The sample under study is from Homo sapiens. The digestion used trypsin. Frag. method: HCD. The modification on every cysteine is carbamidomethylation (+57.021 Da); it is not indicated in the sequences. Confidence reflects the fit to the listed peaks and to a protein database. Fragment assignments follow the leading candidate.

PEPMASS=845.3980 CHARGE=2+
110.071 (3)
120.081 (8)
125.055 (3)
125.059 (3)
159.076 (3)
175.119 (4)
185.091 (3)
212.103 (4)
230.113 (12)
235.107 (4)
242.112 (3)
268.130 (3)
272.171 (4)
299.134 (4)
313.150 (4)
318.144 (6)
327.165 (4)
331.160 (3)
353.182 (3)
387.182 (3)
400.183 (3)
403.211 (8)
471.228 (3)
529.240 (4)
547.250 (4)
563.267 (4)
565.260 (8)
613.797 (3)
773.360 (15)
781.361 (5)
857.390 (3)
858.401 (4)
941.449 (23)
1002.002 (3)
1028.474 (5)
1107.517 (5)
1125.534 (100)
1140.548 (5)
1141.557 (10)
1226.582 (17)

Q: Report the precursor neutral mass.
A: Neutral mass: 1688.781 Da; formula: (m/z − 1.00728) × 2.

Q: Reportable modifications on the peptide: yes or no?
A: No, nothing to report.

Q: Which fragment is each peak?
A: 120.081 [Imm-F], 159.076 [internal AS], 175.119 [y_1], 185.091 [internal PS], 212.103 [internal TQ-18], 230.113 [internal TQ], 235.107 [b_2], 272.171 [y_2], 313.150 [internal TQT-18], 318.144 [b_3-18], 327.165 [internal QTP], 331.160 [internal TQT], 353.182 [internal PSPA], 403.211 [y_3], 471.228 [y_9^2], 547.250 [b_5-18], 563.267 [y_11^2], 565.260 [b_5], 613.797 [y_12^2], 773.360 [y_7], 941.449 [y_9], 1028.474 [y_10], 1107.517 [y_11-18], 1125.534 [y_11], 1226.582 [y_12]

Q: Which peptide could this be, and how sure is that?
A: FSTQTPSPAPASDMPR [99%]

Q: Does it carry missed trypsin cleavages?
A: Zero missed sites.